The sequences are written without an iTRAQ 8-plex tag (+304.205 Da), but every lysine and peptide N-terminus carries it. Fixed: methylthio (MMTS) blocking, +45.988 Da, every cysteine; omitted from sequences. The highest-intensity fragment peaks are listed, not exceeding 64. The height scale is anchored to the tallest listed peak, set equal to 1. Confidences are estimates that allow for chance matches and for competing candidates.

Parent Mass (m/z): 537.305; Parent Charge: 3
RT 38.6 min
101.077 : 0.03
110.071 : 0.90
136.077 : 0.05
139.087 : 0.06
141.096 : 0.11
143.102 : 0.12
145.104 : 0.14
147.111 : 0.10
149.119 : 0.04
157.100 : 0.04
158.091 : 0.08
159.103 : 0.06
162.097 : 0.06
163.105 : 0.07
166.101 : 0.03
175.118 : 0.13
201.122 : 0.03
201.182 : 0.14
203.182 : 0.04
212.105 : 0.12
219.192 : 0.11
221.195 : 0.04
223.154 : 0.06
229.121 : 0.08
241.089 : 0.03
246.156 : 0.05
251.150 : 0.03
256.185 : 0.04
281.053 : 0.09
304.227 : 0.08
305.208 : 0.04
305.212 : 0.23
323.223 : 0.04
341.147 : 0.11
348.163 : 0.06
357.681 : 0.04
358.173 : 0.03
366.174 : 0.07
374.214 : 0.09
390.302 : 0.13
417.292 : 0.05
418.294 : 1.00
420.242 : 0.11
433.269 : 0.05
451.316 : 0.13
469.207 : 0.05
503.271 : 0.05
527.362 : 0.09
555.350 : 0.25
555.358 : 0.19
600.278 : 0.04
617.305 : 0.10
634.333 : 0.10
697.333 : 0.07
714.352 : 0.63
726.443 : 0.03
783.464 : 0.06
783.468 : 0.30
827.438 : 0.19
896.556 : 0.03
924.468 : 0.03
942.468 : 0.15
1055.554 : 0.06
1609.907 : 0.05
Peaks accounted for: y1 at 175.118 | y2 at 246.156 | y3 at 374.214 | y5 at 617.305 | y6 at 714.352 | y6²⁺ at 357.681 | y7 at 827.438 | y8 at 942.468 | y9 at 1055.554 | b1 at 418.294 | b2 at 555.358 | b4 at 783.468 | b5 at 896.556 | y1-NH3 at 158.091 | y5-NH3 at 600.278 | y6-NH3 at 697.333 | y8-H2O at 924.468 | a1 at 390.302 | a2 at 527.362 | precursor at 1609.907 | int ID-CO at 201.122 | int PN at 212.105 | int HI-CO at 223.154 | int ID at 229.121 | int HI at 251.150 | int PNE at 341.147 | int PNEQ at 469.207 | imm H at 110.071 | tag ion at 305.212
Leading candidate: IHIDLPNEQAR - 0.99
Molecular formula: C63[13C]7H116N21[15N]O21
Protein: 26S proteasome regulatory subunit 10B (PSMC6, P62333)
Position in protein: 299-309
Taxon: Homo sapiens
Order not fixed by the main ion series: N7-E8

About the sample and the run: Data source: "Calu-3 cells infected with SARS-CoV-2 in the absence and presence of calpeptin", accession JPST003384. Sample from Homo sapiens. Recorded for this sample: strain: Calu-3; material: cells. Digested with trypsin. The mass spectrometer was TripleTOF 5600.